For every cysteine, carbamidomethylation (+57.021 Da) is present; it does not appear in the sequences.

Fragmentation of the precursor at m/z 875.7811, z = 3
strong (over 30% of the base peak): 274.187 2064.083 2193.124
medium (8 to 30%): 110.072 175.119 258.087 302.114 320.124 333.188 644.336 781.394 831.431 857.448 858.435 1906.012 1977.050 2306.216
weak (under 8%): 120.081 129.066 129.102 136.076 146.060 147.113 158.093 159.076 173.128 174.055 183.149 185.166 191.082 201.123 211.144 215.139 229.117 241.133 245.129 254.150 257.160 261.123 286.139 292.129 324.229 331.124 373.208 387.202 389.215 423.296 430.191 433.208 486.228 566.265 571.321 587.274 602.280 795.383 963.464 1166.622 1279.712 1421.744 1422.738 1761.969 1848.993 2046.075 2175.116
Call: TW[Dioxidation]LESAGSALRPSLLTEHPVDSAR
How sure: 90%
Molecular formula: C113H181N33O39
Calculated monoisotopic mass: 2624.3194 Da
Error: +0.8 ppm
Backbone bonds with an ion: 12 of 23
Precursor neutral mass: 2624.321 Da
Annotated peaks:
H immonium 110.072
AG internal 129.066
y1-NH3 158.093
SA internal 159.076
SL-CO internal 173.128
y1 175.119
SL internal 201.123
LT internal 215.139
a2 292.129
b2-H2O 302.114
b2 320.124
y3 333.188
b3 433.208
y6 644.336
y7 781.394
y13 1421.744
y13 isotope 1422.738
y16 1761.969
y17 1848.993
y18 1906.012
y19 1977.050
y20-H2O 2046.075
y20 2064.083
y21-H2O 2175.116
y21 2193.124
y22 2306.216

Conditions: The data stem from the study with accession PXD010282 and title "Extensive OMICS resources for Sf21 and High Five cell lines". The study's record names Spodoptera frugiperda and Trichoplusia ni. Sample details: strain: Sf21; material: cells; extract: tryptic peptides, high pH reversed-phase prefractionated; method: MaxQuant Andromeda peak list, HCD FTMS. The sample was digested using trypsin. Note that fragments of known charge are reported as if singly charged.